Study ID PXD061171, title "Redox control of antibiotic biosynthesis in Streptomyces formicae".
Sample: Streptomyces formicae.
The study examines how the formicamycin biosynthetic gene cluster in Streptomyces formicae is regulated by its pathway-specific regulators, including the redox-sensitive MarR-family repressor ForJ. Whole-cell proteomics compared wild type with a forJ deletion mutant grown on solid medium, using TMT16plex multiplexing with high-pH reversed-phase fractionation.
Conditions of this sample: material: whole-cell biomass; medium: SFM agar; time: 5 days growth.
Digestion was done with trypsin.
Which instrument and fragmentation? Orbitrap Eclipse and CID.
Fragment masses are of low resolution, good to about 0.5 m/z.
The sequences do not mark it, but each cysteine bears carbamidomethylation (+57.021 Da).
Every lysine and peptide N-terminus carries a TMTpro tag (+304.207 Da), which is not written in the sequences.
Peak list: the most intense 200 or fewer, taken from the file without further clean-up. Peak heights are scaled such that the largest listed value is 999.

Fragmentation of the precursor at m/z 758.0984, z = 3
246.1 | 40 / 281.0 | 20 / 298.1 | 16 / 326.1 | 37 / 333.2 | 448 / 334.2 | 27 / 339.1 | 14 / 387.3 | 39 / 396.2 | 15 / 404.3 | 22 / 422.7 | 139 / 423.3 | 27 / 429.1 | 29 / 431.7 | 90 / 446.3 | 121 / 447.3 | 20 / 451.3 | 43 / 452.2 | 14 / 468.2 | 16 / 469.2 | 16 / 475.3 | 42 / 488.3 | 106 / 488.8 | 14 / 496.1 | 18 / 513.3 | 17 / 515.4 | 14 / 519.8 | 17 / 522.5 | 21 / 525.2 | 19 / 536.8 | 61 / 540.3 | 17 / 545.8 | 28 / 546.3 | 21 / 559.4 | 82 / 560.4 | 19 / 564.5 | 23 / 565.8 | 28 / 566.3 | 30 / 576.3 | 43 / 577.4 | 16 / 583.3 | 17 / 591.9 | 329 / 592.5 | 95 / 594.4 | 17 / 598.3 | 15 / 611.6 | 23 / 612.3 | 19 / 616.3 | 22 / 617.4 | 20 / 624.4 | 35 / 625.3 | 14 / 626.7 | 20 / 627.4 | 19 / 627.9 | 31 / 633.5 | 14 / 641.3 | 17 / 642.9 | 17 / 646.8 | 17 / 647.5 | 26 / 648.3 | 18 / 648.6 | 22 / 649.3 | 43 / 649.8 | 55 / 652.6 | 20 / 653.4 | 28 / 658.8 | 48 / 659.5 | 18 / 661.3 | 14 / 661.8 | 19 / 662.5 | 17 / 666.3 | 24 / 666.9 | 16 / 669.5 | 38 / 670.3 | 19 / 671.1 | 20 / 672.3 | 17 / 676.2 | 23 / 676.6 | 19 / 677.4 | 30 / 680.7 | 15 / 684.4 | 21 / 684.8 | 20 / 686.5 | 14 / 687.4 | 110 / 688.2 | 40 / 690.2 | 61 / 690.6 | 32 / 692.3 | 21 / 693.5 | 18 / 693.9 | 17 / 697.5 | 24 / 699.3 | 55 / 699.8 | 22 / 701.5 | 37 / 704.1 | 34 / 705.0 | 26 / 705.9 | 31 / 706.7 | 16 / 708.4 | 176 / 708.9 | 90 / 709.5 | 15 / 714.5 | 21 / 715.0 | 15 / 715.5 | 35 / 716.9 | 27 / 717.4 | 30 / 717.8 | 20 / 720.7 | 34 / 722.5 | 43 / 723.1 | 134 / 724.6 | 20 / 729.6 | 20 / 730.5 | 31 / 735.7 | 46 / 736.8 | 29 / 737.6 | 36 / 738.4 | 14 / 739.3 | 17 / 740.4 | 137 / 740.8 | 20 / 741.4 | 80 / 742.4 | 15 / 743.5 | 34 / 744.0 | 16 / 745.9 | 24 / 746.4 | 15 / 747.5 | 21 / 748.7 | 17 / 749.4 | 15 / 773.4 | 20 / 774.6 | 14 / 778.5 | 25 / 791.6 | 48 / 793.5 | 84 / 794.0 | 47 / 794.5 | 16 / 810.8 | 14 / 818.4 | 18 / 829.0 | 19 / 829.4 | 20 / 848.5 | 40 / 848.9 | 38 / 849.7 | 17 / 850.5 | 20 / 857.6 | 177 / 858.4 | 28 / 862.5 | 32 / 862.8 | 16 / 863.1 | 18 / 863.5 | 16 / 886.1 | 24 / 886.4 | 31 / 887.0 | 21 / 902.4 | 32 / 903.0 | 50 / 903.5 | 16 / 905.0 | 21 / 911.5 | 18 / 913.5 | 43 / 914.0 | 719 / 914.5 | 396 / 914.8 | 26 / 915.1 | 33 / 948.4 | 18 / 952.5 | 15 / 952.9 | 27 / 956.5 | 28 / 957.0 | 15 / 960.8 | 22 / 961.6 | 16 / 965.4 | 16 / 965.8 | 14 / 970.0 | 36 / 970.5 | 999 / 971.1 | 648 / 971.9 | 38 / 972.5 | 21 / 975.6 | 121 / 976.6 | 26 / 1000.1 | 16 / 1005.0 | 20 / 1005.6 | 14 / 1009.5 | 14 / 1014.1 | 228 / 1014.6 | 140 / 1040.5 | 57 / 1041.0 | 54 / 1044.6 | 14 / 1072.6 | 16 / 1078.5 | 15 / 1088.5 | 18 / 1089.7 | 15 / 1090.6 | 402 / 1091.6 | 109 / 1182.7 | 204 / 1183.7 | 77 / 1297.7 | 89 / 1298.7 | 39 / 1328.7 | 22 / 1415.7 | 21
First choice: VATGGTALDPEVVAQLLSAR 99%
Modifications: only the fixed ones | Theoretical neutral mass: 2271.2759 Da | Precursor error: -1.1 ppm | Share of listed intensity explained: 47% | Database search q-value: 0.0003 | Species: Streptomyces formicae | Observed mass: 2271.273 Da | Order not fixed by the main ion series: G4-T6, P10-V12, V13-A14, A19-R20
Peak annotations:
333.2  y3
404.3  b1
431.7  b7++
446.3  y4
475.3  b2
488.3  b8++
559.4  y5
560.4  y5 isotope
576.3  b3
577.4  b3 isotope
591.9  y11++
687.4  y6
688.2  y6 isotope
705.9  y13++
708.4  b12++
773.4  b6-H2O
791.6  b6
793.5  b14++
857.6  y8 or b15++
862.5  b7
914.0  b16++
970.5  b17++
975.6  b8
976.6  b8 isotope
1014.1  b18++
1090.6  b9
1091.6  b9 isotope
1182.7  y11
1183.7  y11 isotope
1297.7  y12